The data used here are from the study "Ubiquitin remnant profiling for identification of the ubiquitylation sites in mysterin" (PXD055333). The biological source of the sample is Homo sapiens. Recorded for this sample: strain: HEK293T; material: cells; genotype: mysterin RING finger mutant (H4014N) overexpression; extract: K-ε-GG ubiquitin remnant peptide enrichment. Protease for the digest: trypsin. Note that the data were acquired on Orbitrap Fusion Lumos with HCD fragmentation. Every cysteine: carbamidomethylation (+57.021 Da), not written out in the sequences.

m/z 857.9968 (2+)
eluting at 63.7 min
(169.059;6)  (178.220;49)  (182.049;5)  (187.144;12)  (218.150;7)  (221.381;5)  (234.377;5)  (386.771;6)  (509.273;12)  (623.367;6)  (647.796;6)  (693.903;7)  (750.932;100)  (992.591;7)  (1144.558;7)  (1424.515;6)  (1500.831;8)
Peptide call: TIPGK(+114.04)QQLLIGAYAK (weak, 60%)
Neutral mass: 1713.979 Da
Matched peaks: 187.14 = a2, 218.15 = y2, 509.27 = y5, 623.37 = b11-H2O^2, 693.90 = y12-NH3^2, 750.93 = y13^2, 1500.83 = y13